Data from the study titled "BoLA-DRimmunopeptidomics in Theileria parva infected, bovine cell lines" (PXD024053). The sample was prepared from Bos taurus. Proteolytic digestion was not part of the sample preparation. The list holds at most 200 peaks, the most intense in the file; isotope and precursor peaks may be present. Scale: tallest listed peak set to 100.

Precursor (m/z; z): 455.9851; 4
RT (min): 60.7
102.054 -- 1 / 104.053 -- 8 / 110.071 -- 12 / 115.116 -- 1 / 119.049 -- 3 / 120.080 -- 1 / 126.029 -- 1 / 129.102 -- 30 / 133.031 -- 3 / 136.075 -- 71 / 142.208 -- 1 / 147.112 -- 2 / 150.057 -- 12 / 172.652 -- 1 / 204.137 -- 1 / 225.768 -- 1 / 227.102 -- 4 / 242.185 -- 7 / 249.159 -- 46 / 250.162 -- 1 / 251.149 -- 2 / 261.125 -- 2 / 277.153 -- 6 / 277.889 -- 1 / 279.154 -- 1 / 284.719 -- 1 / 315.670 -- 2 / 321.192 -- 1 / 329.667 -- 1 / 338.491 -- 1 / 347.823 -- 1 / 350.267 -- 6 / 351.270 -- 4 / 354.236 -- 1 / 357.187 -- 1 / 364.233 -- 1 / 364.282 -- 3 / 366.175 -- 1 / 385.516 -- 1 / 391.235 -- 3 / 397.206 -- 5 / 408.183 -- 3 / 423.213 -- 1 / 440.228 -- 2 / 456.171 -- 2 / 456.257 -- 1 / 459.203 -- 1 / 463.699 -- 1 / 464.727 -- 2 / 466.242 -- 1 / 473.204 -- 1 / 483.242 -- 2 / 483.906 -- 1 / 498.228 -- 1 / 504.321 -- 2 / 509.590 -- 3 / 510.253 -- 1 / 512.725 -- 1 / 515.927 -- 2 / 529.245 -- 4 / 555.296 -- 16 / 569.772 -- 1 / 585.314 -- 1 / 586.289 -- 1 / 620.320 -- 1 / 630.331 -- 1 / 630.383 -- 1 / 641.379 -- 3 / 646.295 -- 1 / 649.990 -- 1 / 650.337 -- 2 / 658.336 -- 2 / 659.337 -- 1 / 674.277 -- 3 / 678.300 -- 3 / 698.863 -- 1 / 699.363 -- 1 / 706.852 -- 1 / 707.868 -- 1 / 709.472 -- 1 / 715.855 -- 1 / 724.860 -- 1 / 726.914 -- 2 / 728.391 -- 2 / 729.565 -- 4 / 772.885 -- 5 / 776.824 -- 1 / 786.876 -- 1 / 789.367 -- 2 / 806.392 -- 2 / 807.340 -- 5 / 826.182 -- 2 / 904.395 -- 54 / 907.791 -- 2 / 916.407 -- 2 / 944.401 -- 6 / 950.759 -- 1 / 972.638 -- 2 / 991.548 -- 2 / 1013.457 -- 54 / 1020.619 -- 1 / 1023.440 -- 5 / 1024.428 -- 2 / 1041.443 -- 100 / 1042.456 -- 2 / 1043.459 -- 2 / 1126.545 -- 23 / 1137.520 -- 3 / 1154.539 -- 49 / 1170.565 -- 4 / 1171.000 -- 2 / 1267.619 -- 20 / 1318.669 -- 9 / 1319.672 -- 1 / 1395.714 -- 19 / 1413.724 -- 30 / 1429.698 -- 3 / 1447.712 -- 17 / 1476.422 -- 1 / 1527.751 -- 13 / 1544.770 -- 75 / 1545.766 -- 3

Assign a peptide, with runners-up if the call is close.
YLPEFRGAMDHLLKM
Estimated confidence: 99%
Runners-up: none found

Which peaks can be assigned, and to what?
* 150.06 = y1
* 391.24 = y3
* 504.32 = y4
* 641.38 = y5
* 321.19 = y5++
* 1318.67 = y11
* 440.23 = y11+++
* 1447.71 = y12
* 483.24 = y12+++
* 1544.77 = y13
* 772.89 = y13++
* 277.15 = b2
* 261.13 = y2-NH3
* 1429.70 = y12-H2O
* 423.21 = b7-H2O++
* 249.16 = a2
* 364.23 = internal-HLL
* 366.18 = internal-DHL
* 102.05 = imm. E
* 104.05 = imm. M
* 110.07 = imm. H
* 120.08 = imm. F
* 136.08 = imm. Y
* 250.16 = a2 isotope
* 1319.67 = y11 isotope
* 1545.77 = y13 isotope